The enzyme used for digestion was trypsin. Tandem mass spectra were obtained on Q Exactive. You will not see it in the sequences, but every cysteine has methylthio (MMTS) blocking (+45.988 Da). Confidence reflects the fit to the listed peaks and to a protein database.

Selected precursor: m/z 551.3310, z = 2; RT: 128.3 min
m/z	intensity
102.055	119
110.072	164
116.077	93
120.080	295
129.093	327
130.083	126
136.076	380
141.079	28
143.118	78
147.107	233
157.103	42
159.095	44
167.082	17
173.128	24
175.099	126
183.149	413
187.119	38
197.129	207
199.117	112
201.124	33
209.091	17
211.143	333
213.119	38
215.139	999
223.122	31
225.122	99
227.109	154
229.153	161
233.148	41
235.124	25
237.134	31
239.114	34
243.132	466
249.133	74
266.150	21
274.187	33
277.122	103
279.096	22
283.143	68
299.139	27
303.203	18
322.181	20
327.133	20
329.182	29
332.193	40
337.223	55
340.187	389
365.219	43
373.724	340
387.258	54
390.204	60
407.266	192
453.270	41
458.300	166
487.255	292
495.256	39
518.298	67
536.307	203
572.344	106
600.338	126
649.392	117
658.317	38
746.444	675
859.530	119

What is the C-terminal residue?
Lysine (K)

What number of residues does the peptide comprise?
9 amino acid residues.

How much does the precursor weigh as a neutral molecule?
1100.647 Da, which is the difference m/z − 1.00728 multiplied by 2.

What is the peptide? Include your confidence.
EIIPIEFLK 99%

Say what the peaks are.
102.055: a1
120.080: immonium F
183.149: int. IP-CO
211.143: int. IP
215.139: a2
225.122: b2-H2O
243.132: b2
340.187: int. PIE
373.724: y6++
390.204: int. IEF
407.266: y3
453.270: b4
487.255: int. PIEF
518.298: y4-H2O
536.307: y4
600.338: int. PIEFL
649.392: y5
746.444: y6
859.530: y7

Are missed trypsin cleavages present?
No, none.

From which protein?
Saccharopine dehydrogenase family protein (F2N15_06170, A0A6C7UK97), residues 281 to 289 (shared; other genes: 29).

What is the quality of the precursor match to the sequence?
The calculated m/z is 551.3314, so the error is -0.6 ppm.